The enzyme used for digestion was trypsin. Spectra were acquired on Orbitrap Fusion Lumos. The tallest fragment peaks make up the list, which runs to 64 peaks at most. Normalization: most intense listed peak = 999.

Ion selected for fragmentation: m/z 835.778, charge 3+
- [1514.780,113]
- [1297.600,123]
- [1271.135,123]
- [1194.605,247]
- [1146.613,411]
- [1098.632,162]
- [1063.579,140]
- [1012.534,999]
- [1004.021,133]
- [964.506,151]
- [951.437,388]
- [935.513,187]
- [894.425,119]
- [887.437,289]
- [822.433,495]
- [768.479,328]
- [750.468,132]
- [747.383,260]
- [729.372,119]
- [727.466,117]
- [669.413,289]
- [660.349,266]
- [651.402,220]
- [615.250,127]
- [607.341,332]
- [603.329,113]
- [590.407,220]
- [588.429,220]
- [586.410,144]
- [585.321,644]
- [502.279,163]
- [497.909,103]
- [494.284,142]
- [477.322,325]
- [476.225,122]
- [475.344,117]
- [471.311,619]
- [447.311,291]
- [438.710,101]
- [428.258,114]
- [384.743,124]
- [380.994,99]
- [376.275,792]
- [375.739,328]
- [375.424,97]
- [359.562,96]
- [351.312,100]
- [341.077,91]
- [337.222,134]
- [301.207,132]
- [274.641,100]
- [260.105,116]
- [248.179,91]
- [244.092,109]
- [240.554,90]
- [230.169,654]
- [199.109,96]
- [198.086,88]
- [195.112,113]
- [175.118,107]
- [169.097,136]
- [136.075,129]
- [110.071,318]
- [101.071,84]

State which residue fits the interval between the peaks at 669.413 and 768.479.
The distance between the peaks is 99.066, which fits the residue mass of valine (V), 99.068.

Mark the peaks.
376.28 [y1], 447.31 [y2], 607.34 [y3], 822.43 [y5], 935.51 [y6], 1063.58 [y7], 1194.61 [y8], 301.21 [b1], 471.31 [b3], 669.41 [b5], 768.48 [b6], 651.40 [b5-H2O], 750.47 [b6-H2O], 101.07 [Imm-Q], 230.17 [whole tag]

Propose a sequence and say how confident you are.
  (+229.16)-AAVPTVSDQAAAMQLSQC(+57.02)AK(+229.16) 99%
Further peaks fit a co-eluting peptide: (+229.16)-SGQTGSM(+15.99)GPPAVPPSFRPEDELEHLTK(+229.16)/4 at m/z 835.43, with 477.32 [y2], 502.28 [b3], 590.41 [y3], 603.33 [b4], 660.35 [b5], 727.47 [y4], 747.38 [b6], 951.44 [b8], 1098.63 [y7]